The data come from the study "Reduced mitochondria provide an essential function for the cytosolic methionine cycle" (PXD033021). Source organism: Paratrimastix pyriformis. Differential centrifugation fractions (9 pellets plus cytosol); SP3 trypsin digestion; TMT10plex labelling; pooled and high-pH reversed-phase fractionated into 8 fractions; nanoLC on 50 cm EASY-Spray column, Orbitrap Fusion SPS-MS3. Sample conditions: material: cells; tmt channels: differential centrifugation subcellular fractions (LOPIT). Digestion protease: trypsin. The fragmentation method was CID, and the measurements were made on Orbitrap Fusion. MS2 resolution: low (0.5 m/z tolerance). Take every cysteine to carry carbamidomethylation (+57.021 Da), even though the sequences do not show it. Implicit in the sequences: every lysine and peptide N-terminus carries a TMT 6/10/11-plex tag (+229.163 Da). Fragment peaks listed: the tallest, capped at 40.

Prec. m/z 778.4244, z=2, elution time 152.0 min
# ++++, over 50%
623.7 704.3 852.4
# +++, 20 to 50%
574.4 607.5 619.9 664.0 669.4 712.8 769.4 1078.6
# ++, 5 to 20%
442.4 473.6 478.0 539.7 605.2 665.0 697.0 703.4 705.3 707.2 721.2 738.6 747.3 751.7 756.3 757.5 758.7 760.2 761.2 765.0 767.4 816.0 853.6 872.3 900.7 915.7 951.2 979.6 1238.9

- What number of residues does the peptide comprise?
  It contains 11 residues.

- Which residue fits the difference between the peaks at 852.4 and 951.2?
  The residue mass of valine (V) is 99.1, which matches the gap of 98.8.

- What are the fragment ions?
  478.0 y4 | 852.4 y7 | 951.2 y8 | 442.4 b2 | 605.2 b3 | 704.3 b4 | 915.7 b6 | 1078.6 b7 | 769.4 precursor-H2O++ | 705.3 b4 iso1

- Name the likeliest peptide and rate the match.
  1) IVYVPNYCVSL (99%)

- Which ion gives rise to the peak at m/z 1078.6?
  Ion: b7. m/z: 1078.6. Corresponds to the first 7 residues (IVYVPNY), charge 1+.

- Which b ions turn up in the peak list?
  b2, b3, b4, b6 and b7.

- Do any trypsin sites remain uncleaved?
  Zero.